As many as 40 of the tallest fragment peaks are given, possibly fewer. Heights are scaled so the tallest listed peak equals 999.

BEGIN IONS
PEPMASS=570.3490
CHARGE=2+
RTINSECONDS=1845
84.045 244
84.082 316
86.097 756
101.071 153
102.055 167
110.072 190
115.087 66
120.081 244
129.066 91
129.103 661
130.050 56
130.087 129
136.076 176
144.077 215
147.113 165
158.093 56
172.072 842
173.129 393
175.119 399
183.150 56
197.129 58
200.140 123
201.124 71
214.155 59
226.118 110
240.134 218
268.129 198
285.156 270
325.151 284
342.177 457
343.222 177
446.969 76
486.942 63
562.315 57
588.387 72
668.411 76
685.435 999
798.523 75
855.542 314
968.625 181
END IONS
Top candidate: (+43.01)-QLGLPTALKR
Estimated confidence: firm, 99%
Modified residues: carbamylation on the N-terminus
Chemical formula: C50H90N16O14
Theoretical neutral mass: 1138.6822 Da
Mass error: +1.1 ppm
Explained intensity: 65%
Backbone bonds with an ion: 6 of 9
Protein match: mRNA turnover protein 4 homolog (MRTO4, Q9UKD2)
Residues: 155-164
Organism: Homo sapiens
Order not fixed by the main ion series: T6-K9
Fragment ions:
- 175.12: y1+
- 588.39: y5+
- 685.44: y6+
- 343.22: y6++
- 798.52: y7+
- 855.54: y8+
- 968.63: y9+
- 172.07: b1+
- 285.16: b2+
- 342.18: b3+
- 158.09: y1-NH3+
- 668.41: y6-NH3+
- 268.13: b2-NH3+
- 325.15: b3-NH3+
- 144.08: a1+
- 84.05: immonium Q-NH3
- 84.08: immonium K-NH3
- 86.10: immonium L/I
- 101.07: immonium Q

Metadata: The sample derives from Homo sapiens. Sample details: material: lung tissue; clinical group: lung squamous cell carcinoma tumor; method: label-free LC-MS/MS, Q Exactive, basic reversed-phase fractionation; fraction: bRPLC fraction 01. Peptides were generated by digestion with trypsin. The method of fragmentation was HCD.